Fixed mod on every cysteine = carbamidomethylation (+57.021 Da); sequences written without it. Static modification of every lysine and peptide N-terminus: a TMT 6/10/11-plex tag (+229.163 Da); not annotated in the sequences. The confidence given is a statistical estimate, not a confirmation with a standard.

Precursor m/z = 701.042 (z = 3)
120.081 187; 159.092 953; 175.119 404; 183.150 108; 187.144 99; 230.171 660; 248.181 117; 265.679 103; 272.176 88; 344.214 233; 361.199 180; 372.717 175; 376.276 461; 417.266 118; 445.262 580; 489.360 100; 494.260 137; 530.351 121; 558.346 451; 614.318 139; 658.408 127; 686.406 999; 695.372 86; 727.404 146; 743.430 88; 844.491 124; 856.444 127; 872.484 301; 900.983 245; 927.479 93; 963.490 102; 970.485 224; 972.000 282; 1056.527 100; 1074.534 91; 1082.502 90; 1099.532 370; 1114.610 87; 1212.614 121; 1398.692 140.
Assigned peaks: y1 +R at 175.12, y2 +W at 361.20, y5^2 +LNR at 372.72, y7^2 +NE at 494.26, b1 +N at 344.21, b2 +T at 445.26, b3 +I at 558.35, b4 +Q at 686.41, b5 +W at 872.48, b7 +LE at 1114.61, y4-NH3 at 614.32, y5-NH3 at 727.40, y6-NH3 at 856.44, y7-NH3 at 970.49, y8-NH3 at 1099.53, y9-NH3 at 1212.61, y10-NH3 at 1398.69, a2 at 417.27, a3 at 530.35, a4 at 658.41, a5 at 844.49, precursor-NH3^3 at 695.37, W immonium at 159.09, whole tag at 230.17
Assignment: NTIQWLENELNRWR 99%
Calculated monoisotopic mass: 2100.1068 Da; Explained intensity: 75%; Bond coverage: 9 of 13; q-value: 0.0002; Observed mass: 2100.104 Da

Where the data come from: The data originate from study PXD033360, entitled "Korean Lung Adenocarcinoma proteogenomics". Taxon: Homo sapiens. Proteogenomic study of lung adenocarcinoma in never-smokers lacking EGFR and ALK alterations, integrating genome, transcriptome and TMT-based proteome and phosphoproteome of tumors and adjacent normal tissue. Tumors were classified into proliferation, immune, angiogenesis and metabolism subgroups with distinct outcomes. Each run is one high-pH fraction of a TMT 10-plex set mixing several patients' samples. Experimental condition: material: lung tissue; clinical group: never-smoker lung adenocarcinoma without EGFR or ALK alteration; extract: tryptic peptides, high-pH reversed-phase fraction, global proteome; fraction: 19. Proteins were subjected to digestion with trypsin. How were the spectra acquired? On Q Exactive, using HCD.